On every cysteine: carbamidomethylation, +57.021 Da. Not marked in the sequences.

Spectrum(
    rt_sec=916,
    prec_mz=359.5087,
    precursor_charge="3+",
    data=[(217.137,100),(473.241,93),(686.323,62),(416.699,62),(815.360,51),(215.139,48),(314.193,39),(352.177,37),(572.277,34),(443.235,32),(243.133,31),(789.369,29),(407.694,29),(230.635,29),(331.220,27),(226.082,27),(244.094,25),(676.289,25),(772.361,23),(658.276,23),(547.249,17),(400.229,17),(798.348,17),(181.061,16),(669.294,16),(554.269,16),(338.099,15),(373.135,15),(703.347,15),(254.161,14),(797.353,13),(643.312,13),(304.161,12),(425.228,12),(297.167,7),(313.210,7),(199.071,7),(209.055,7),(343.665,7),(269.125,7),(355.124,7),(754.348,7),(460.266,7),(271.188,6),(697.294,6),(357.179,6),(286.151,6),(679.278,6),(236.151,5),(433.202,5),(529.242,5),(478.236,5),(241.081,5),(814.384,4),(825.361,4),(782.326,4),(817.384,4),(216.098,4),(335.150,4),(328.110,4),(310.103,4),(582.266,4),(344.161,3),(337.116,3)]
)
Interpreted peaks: 331.22 [y2+ +RR], 460.27 [y3+ +E], 230.64 [y3++], 703.35 [y5+ +NE], 352.18 [y5++], 416.70 [y6++ +E], 473.24 [y7++ +L], 313.21 [y2-H2O+], 314.19 [y2-NH3+], 443.24 [y3-NH3+], 572.28 [y4-NH3+], 286.15 [y4-H2O++], 686.32 [y5-NH3+], 343.67 [y5-NH3++], 814.38 [y6-H2O+], 815.36 [y6-NH3+], 407.69 [y6-H2O++], 217.14 [a2+], 215.14 [internal-LE-CO], 216.10 [internal-EN-CO], 226.08 [internal-EN-H2O], 243.13 [internal-LE], 244.09 [internal-EN], 355.12 [internal-ENE-H2O], 357.18 [internal-LEN], 373.14 [internal-ENE]
What it could be: {"MLENEERR": 0.99}
Modified residues: none
Formula: C42H73N15O16S
Monoisotopic mass: 1075.5080 Da
Intensity explained: 67%
Backbone bonds with an ion: 5 of 7
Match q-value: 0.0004
Source protein: Uncharacterized protein (LMXM_34_3720, E9B6Q0)
Protein's organism: Leishmania mexicana
Neutral mass: 1075.504 Da

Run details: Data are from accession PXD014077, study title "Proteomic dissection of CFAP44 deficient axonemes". In terms of species, the sample is from Leishmania mexicana MHOM/GT/2001/U1103. Conditions of this sample: strain: MHOM/GT/2001/U1103 Cas9 T7; material: flagellar skeletons (axonemes) of promastigotes; genotype: parental (Cas9 T7); extract: detergent- and salt-insoluble flagellar skeleton fraction. Proteins were digested with trypsin. The mass spectrometer used was Q Exactive, with HCD as the fragmentation method.